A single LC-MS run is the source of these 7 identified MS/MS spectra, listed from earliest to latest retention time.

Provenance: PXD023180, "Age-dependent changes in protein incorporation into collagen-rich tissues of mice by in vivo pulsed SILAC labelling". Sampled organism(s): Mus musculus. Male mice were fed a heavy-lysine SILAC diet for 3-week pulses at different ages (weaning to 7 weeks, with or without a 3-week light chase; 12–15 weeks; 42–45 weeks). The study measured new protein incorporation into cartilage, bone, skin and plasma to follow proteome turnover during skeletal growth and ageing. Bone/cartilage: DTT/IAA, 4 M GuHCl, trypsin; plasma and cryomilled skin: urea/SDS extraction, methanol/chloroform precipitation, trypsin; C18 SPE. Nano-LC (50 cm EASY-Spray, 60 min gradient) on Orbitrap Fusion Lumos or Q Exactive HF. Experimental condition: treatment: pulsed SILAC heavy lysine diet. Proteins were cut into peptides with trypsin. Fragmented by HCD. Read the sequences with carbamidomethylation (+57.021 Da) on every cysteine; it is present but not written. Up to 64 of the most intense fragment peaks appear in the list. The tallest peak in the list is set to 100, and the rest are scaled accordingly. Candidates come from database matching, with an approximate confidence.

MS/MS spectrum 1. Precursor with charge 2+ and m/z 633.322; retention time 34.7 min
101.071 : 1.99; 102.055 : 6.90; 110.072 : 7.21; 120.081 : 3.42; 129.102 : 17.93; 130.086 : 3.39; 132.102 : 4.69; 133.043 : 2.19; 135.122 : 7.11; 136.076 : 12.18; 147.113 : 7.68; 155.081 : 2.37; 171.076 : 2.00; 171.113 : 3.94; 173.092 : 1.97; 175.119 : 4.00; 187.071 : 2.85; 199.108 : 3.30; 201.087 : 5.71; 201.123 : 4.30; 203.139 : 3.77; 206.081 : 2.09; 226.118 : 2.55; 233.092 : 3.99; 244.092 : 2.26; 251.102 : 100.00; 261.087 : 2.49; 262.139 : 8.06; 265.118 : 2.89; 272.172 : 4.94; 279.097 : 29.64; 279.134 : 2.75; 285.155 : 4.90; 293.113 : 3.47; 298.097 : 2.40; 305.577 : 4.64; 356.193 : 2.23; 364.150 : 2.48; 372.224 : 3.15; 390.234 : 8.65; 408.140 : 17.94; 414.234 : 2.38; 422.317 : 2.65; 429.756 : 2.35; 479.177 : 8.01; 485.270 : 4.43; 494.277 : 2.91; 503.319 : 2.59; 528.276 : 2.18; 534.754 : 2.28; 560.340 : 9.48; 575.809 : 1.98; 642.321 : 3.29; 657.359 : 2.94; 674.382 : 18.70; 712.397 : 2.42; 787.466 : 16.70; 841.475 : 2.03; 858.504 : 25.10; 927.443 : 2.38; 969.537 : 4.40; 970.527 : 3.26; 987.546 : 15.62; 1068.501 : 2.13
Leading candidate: DYEALNGLKDK
Estimated confidence: confident
Could also be: none close
Fragment ions: 147.11 = y1+ | 262.14 = y2+ | 390.23 = y3+ | 503.32 = y4+ | 560.34 = y5+ | 674.38 = y6+ | 787.47 = y7+ | 858.50 = y8+ | 429.76 = y8++ | 987.55 = y9+ | 494.28 = y9++ | 575.81 = y10++ | 279.10 = b2+ | 408.14 = b3+ | 479.18 = b4+ | 129.10 = y1-H2O+ | 130.09 = y1-NH3+ | 372.22 = y3-H2O+ | 657.36 = y6-NH3+ | 841.48 = y8-NH3+ | 969.54 = y9-H2O+ | 970.53 = y9-NH3+ | 485.27 = y9-H2O++ | 261.09 = b2-H2O+ | 251.10 = a2+ | 171.11 = int(GL) | 173.09 = int(EA-CO) | 201.09 = int(EA) | 265.12 = int(YE-CO) | 285.16 = int(LNG) | 293.11 = int(YE) | 356.19 = int(ALNG) | 364.15 = int(YEA) | 414.23 = int(GLKD) | 102.06 = imm E | 136.08 = imm Y

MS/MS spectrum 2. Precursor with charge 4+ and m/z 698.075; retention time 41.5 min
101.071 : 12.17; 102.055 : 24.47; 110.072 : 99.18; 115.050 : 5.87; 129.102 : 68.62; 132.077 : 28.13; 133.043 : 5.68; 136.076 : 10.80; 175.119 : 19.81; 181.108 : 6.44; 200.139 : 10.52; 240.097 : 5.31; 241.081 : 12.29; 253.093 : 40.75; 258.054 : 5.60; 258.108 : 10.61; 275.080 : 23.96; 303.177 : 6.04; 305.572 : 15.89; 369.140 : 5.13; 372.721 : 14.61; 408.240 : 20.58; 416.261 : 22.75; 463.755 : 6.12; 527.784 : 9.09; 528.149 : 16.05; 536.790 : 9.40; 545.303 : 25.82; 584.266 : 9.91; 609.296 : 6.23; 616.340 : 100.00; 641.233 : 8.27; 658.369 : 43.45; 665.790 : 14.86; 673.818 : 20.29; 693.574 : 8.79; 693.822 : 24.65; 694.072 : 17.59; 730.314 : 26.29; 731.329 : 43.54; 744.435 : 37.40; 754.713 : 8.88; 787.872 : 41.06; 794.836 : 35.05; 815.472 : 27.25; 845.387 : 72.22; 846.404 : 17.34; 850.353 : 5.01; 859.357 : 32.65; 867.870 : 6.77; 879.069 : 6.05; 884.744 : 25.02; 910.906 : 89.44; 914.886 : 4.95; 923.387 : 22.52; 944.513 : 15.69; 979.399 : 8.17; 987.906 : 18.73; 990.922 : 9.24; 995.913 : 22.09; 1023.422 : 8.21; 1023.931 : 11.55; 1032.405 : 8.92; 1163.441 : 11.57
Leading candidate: HDCDLLREQYEEEQEAKAELQR
Estimated confidence: confident
Could also be: none close
Fragment ions: 175.12 = y1+ | 303.18 = y2+ | 416.26 = y3+ | 545.30 = y4+ | 616.34 = y5+ | 744.44 = y6+ | 372.72 = y6++ | 815.47 = y7+ | 408.24 = y7++ | 944.51 = y8+ | 536.79 = y9++ | 754.71 = y18+++ | 846.40 = y20+++ | 884.74 = y21+++ | 253.09 = b2+ | 528.15 = b4+ | 641.23 = b5+ | 584.27 = b9++ | 665.79 = b10++ | 730.31 = b11++ | 794.84 = b12++ | 859.36 = b13++ | 923.39 = b14++ | 987.91 = b15++ | 1023.42 = b16++ | 463.76 = y8-H2O++ | 527.78 = y9-H2O++ | 850.35 = b13-H2O++ | 979.40 = b15-NH3++ | 693.57 = parent-H2O++++ | 693.82 = parent-NH3++++ | 200.14 = int(AK) | 240.10 = int(EQ-H2O) | 258.11 = int(EQ) | 101.07 = imm Q | 102.06 = imm E | 110.07 = imm H | 133.04 = imm C(cam) | 136.08 = imm Y | 694.07 = parent-NH3++++ iso1 | 1023.93 = b16++ iso1

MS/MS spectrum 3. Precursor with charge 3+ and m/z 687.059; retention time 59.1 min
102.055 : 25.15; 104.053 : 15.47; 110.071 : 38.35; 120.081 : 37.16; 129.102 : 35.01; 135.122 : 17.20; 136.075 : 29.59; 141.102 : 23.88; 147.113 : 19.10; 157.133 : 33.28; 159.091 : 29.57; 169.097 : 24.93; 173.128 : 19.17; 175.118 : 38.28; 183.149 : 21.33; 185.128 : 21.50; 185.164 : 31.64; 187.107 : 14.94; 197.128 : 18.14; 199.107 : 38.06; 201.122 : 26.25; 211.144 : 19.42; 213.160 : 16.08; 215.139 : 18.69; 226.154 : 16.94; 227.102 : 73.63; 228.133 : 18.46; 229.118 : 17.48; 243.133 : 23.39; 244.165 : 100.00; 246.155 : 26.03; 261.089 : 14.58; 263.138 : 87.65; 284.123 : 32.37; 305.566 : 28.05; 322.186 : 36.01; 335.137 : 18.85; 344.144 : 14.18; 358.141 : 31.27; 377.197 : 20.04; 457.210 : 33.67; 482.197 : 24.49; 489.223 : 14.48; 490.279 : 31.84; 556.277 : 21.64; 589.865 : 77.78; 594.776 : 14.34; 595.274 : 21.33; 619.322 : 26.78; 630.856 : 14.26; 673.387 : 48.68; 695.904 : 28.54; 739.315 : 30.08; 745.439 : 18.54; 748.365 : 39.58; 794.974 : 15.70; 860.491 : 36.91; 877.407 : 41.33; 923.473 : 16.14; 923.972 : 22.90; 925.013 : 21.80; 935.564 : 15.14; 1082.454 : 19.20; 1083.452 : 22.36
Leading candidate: IPEMVVPDVRLPEVQLPK
Estimated confidence: probable
Could also be: none close
Fragment ions: 147.11 = y1+ | 244.17 = y2+ | 589.87 = y10++ | 695.90 = y12++ | 745.44 = y13++ | 794.97 = y14++ | 860.49 = y15++ | 925.01 = y16++ | 211.14 = b2+ | 129.10 = y1-H2O+ | 226.15 = y2-H2O+ | 183.15 = a2+ | 358.14 = int(PEM) | 457.21 = int(PEMV) | 556.28 = int(PEMVV) | 102.06 = imm E | 104.05 = imm M

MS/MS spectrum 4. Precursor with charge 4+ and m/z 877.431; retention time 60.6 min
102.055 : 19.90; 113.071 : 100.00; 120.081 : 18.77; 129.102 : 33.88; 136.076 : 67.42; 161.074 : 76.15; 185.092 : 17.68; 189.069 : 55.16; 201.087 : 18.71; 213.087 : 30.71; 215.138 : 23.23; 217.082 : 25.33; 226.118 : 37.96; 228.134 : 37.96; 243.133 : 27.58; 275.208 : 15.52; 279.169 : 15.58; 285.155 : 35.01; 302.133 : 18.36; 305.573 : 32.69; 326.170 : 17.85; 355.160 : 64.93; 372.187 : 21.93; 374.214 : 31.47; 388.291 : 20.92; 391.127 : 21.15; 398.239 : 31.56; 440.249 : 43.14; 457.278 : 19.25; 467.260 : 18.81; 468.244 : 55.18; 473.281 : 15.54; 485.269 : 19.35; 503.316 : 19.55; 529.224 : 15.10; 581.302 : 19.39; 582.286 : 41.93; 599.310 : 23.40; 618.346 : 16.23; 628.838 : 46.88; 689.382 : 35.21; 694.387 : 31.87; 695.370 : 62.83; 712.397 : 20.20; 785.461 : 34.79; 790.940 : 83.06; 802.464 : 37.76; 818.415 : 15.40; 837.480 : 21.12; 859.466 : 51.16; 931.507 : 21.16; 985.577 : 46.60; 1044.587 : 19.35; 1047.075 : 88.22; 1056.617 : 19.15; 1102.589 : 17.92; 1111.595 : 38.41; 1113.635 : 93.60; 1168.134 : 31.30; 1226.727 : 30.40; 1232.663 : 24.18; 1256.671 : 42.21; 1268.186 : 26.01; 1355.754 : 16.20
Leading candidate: GMSDYSETTAEIEPVERLEIPDLELADDLKK
Estimated confidence: confident
Could also be: none close
Fragment ions: 275.21 = y2+ | 388.29 = y3+ | 503.32 = y4+ | 618.35 = y5+ | 689.38 = y6+ | 802.46 = y7+ | 931.51 = y8+ | 1044.59 = y9+ | 1256.67 = y11+ | 628.84 = y11++ | 1047.08 = y18++ | 1111.60 = y19++ | 1168.13 = y20++ | 1232.66 = y21++ | 1268.19 = y22++ | 189.07 = b2+ | 391.13 = b4+ | 129.10 = y1-H2O+ | 1102.59 = y19-H2O++ | 161.07 = a2+ | 302.13 = int(TAE) | 326.17 = int(EPV) | 102.06 = imm E | 136.08 = imm Y

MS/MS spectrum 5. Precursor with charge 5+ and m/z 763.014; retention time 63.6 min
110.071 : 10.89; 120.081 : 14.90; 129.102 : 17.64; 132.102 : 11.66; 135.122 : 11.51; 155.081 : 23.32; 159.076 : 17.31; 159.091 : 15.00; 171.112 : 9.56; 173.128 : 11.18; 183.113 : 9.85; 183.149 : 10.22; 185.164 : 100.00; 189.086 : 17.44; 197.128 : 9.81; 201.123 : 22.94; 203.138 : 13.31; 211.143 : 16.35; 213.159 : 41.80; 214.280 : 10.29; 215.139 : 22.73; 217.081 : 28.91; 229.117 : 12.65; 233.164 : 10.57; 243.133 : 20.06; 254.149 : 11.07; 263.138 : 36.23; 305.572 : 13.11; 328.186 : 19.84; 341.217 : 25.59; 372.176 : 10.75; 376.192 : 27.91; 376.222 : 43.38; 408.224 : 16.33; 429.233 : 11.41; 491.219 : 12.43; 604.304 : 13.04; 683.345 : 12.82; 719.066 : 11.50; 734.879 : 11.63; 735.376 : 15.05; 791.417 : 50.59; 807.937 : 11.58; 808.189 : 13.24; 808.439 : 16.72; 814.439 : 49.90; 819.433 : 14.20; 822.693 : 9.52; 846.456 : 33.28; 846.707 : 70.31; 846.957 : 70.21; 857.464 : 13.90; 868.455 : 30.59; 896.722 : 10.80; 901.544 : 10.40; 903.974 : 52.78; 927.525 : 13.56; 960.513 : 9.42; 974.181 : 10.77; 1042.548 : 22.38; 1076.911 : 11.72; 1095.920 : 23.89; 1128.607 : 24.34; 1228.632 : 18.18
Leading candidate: VLDTPGPVLNLRPTDITKDSVTLHWDLPLIDGGSR
Estimated confidence: probable
Could also be: none close
Fragment ions: 376.19 = y4+ | 491.22 = y5+ | 604.30 = y6+ | 814.44 = y8+ | 927.53 = y9+ | 1042.55 = y10+ | 1228.63 = y11+ | 683.35 = y12++ | 1076.91 = y29+++ | 1095.92 = y30+++ | 213.16 = b2+ | 328.19 = b3+ | 429.23 = b4+ | 185.16 = a2+ | 254.15 = int(GPV) | 341.22 = int(LNL) | 110.07 = imm H | 159.09 = imm W

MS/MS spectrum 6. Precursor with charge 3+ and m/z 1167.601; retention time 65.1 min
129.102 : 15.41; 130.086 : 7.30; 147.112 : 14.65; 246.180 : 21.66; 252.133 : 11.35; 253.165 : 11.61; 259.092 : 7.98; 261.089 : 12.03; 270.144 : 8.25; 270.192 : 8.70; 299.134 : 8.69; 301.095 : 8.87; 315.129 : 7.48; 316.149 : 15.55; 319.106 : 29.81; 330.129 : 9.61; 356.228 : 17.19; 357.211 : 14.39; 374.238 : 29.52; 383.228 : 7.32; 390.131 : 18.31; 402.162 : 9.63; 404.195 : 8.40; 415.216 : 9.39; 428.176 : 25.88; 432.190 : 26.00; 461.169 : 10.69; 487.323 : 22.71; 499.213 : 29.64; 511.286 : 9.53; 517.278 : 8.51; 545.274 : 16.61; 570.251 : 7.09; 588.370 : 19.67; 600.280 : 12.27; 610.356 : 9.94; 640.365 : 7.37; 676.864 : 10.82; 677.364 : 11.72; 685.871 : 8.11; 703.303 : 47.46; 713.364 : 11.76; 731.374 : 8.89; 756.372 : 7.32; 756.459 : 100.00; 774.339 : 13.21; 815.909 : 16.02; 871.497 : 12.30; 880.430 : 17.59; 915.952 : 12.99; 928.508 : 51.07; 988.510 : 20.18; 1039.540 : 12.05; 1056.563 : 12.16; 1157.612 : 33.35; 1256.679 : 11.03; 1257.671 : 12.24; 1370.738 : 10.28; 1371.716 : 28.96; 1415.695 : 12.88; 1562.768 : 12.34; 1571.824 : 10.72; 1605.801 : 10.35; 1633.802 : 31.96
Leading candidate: CSALLSVKEPATIMEEAVSIDVTQGDPATLQVK
Estimated confidence: confident
Could also be: none close
Fragment ions: 147.11 = y1+ | 246.18 = y2+ | 374.24 = y3+ | 487.32 = y4+ | 588.37 = y5+ | 756.46 = y7+ | 928.51 = y9+ | 1056.56 = y10+ | 1157.61 = y11+ | 1256.68 = y12+ | 1371.72 = y13+ | 1571.82 = y15+ | 319.11 = b3+ | 432.19 = b4+ | 545.27 = b5+ | 731.37 = b7+ | 988.51 = b9+ | 1370.74 = b13+ | 685.87 = b13++ | 815.91 = b15++ | 880.43 = b16++ | 915.95 = b17++ | 129.10 = y1-H2O+ | 130.09 = y1-NH3+ | 356.23 = y3-H2O+ | 357.21 = y3-NH3+ | 1039.54 = y10-NH3+ | 301.10 = b3-H2O+ | 713.36 = b7-H2O+ | 676.86 = b13-H2O++ | 404.20 = a4+ | 517.28 = a5+ | 252.13 = int(PAT-H2O) | 259.09 = int(EE) | 261.09 = int(ME) | 270.14 = int(PAT) | 316.15 = int(SID) | 330.13 = int(EEA) | 383.23 = int(PATI) | 390.13 = int(MEE) | 402.16 = int(TQGD) | 415.22 = int(VSID) | 461.17 = int(MEEA) | 511.29 = int(PATLQ) | 610.36 = int(PATLQV) | 677.36 = b13-H2O++ iso1

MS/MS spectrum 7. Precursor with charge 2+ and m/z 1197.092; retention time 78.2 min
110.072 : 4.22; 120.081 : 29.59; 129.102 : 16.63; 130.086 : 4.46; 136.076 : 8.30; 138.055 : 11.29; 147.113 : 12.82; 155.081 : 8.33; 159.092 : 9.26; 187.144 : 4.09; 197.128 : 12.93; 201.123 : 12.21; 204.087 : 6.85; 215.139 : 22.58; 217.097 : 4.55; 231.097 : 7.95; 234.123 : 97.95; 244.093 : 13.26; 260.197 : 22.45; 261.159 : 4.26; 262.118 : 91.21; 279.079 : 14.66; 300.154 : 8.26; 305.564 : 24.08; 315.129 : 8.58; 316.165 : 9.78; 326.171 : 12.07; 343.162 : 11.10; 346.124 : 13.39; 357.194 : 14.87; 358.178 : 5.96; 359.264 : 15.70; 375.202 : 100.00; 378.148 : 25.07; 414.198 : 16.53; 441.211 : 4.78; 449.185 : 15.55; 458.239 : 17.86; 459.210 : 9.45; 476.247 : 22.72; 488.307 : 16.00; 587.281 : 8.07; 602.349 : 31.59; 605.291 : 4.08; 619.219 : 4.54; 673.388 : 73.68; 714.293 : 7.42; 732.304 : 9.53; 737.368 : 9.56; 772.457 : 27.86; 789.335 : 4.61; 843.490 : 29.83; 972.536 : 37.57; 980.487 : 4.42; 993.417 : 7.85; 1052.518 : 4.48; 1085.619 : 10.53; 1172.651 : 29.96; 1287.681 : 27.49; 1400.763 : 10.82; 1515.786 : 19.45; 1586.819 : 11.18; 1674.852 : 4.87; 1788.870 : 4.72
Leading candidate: NFLTEDSADLDSIEAVANEVLK
Estimated confidence: confident
Could also be: none close
Fragment ions: 147.11 = y1+ | 260.20 = y2+ | 359.26 = y3+ | 488.31 = y4+ | 602.35 = y5+ | 673.39 = y6+ | 772.46 = y7+ | 843.49 = y8+ | 972.54 = y9+ | 1085.62 = y10+ | 1172.65 = y11+ | 1287.68 = y12+ | 1400.76 = y13+ | 1515.79 = y14+ | 1586.82 = y15+ | 1788.87 = y17+ | 262.12 = b2+ | 375.20 = b3+ | 476.25 = b4+ | 605.29 = b5+ | 993.42 = b9+ | 129.10 = y1-H2O+ | 130.09 = y1-NH3+ | 357.19 = b3-H2O+ | 358.18 = b3-NH3+ | 458.24 = b4-H2O+ | 587.28 = b5-H2O+ | 789.34 = b7-H2O+ | 234.12 = a2+ | 187.14 = int(LT-CO) | 197.13 = int(LT-H2O) | 201.12 = int(SI) | 215.14 = int(LT) | 231.10 = int(TE) | 244.09 = int(NE) | 261.16 = int(FL) | 300.15 = int(ADL) | 315.13 = int(ANE) | 343.16 = int(NEV) | 346.12 = int(TED) | 414.20 = int(VANE) | 459.21 = int(LTED) | 120.08 = imm F